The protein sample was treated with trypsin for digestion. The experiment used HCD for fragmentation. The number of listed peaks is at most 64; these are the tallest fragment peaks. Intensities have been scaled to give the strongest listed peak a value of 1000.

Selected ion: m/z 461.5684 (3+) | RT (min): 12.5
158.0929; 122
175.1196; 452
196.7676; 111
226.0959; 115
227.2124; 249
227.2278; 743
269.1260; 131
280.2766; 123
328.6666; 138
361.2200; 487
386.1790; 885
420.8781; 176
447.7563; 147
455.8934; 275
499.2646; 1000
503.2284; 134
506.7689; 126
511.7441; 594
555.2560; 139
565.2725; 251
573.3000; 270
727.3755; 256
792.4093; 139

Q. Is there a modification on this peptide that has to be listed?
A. Nope.

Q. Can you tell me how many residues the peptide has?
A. Peptide length = 13 residues.

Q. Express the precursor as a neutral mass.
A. Using (m/z − 1.00728) × 3, the mass is 1381.683 Da.

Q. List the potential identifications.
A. RGGDNRGPPDSVR
Estimated confidence: high, 99%

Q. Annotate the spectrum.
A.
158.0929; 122 y1-NH3
175.1196; 452 y1
196.7676; 111 none
226.0959; 115 none
227.2124; 249 none
227.2278; 743 none
269.1260; 131 none
280.2766; 123 none
328.6666; 138 b6²⁺
361.2200; 487 y3
386.1790; 885 b4
420.8781; 176 none
447.7563; 147 none
455.8934; 275 precursor-NH3³⁺
499.2646; 1000 y9²⁺
503.2284; 134 b10-NH3²⁺
506.7689; 126 none
511.7441; 594 b10²⁺
555.2560; 139 b11²⁺
565.2725; 251 none
573.3000; 270 y5
727.3755; 256 y7
792.4093; 139 none

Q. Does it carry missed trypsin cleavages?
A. The sequence shows 2: after R1 and R6.

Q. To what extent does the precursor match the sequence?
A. Calc. m/z 461.5676, error +1.7 ppm.

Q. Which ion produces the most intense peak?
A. You are looking at y9²⁺ at m/z 499.2646, which corresponds to the last 9 residues (NRGPPDSVR), charge 2+.

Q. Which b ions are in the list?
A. b4, b6, b10 and b11.